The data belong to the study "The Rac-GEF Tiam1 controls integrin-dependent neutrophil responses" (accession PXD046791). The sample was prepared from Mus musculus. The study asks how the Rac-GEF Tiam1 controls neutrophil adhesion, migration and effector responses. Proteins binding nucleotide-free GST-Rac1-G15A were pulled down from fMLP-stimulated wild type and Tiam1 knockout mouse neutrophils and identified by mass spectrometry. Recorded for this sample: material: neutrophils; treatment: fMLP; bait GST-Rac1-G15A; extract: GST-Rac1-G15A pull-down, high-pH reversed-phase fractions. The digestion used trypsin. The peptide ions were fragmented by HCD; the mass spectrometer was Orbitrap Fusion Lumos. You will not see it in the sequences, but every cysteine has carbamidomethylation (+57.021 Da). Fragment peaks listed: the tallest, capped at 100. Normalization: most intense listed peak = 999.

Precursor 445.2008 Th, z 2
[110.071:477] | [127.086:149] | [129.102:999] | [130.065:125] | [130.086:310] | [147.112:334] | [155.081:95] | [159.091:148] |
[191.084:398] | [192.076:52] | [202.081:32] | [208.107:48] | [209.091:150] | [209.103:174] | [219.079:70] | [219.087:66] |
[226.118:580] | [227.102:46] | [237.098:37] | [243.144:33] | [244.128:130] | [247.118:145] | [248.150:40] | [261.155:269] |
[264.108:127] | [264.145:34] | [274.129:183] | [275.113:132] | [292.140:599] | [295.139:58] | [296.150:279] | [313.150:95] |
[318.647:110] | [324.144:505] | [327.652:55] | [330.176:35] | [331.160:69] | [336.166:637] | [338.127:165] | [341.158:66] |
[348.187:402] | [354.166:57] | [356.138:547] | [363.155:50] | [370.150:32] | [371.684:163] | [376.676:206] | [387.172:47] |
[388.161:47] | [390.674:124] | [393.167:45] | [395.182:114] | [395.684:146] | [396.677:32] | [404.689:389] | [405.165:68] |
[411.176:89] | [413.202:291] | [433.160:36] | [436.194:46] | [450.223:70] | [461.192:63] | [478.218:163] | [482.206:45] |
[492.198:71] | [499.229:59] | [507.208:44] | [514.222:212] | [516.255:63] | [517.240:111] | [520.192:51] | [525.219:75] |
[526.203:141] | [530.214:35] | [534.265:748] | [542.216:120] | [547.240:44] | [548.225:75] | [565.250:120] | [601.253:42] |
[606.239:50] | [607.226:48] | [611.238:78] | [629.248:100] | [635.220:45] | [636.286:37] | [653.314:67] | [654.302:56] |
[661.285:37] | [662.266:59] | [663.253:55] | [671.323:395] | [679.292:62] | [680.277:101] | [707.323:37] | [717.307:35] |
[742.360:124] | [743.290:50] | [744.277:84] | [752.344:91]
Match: M[Oxidation]AHWSNK, probability 99%
PTMs: oxidation on M1
Formula: C38H56N12O11S
Calculated monoisotopic mass: 888.3912 Da
Precursor error: -4.7 ppm
Organism: Mus musculus
Observed mass: 888.387 Da
Fragment matches:
110.071	imm. H
129.102	y1-H2O
130.086	y1-NH3
147.112	y1
155.081	b2-CH4SO
159.091	imm. W
191.084	a2
202.081	internal SN
209.103	internal AH
219.079	b2
243.144	y2-H2O
244.128	y2-NH3
261.155	y2
292.140	b3-CH4SO
296.150	internal HW-CO
324.144	internal HW
327.652	y5-NH3(2+)
330.176	y3-H2O
331.160	y3-NH3
336.166	y5(2+)
338.127	b3-H2O
348.187	y3
356.138	b3
370.150	internal WSN-H2O
371.684	y6(2+)
388.161	internal WSN
393.167	internal HWS-H2O
395.182	internal AHW
411.176	internal HWS
413.202	parent-CH4SO(2+)
436.194	parent-H2O(2+)
478.218	b4-CH4SO
514.222	a4
516.255	y4-H2O
517.240	y4-NH3
525.219	internal HWSN
534.265	y4
542.216	b4
565.250	b5-CH4SO
601.253	a5
611.238	b5-H2O
629.248	b5
653.314	y5-H2O
654.302	y5-NH3
671.323	y5
679.292	b6-CH4SO
742.360	y6
743.290	b6